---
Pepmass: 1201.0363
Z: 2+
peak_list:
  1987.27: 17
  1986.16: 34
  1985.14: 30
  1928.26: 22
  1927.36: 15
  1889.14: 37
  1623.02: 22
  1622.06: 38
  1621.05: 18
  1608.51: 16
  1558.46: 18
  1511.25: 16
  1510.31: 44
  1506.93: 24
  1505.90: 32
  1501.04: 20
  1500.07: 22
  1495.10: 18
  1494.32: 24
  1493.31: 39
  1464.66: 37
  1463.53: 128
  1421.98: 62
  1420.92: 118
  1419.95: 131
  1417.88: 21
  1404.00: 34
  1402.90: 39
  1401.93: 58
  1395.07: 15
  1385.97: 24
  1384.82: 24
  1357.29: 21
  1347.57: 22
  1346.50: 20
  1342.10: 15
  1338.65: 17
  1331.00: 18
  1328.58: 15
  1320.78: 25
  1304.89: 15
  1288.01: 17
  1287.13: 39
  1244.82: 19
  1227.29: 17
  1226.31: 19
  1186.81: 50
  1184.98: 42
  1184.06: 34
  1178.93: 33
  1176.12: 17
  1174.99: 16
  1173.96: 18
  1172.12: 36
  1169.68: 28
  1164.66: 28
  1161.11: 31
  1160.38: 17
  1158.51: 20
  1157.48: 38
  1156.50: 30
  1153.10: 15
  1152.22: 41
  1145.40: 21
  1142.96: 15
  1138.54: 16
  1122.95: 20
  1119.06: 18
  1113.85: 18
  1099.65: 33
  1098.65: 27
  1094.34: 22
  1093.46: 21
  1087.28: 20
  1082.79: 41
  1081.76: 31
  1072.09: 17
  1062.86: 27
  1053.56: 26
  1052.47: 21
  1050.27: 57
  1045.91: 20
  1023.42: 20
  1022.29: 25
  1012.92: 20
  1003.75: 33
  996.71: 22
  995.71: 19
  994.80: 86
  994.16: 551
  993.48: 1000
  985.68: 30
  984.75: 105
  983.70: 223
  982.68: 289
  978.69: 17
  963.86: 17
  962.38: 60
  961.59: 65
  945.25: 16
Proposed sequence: SESLPPGIDNM(+15.99)YVPSDETFMR 0.90
Mods: oxidation on M11 | Chemical formula: C103H157N25O37S2 | Monoisotopic mass: 2400.0614 Da | Error: -1.4 ppm | Share of listed intensity explained: 20% | Backbone bonds with an ion: 4 of 20 | Residues whose order the peaks leave open: S1-L4, P5-D9, N10-Y12, P14-R21
Fragment ions:
- y8, 982.68
- y8 iso1, 983.70
- y9, 1081.76
- b12, 1320.78
- b13-H2O, 1401.93
- b13, 1419.95
- b13 iso1, 1420.92
- y12, 1505.90
- y12 iso1, 1506.93
- y17, 1985.14
- y17 iso1, 1986.16

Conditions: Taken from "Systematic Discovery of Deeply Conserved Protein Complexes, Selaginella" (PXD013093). The material is from Selaginella moellendorffii. Sample details: run type: fraction series; material: green tissue; extract: native protein extract, size exclusion chromatography; fraction: SEC fraction 04. The protein sample was treated with trypsin for digestion. Instrument for these spectra: Orbitrap Fusion Lumos. Fragment tolerance: 0.5 m/z.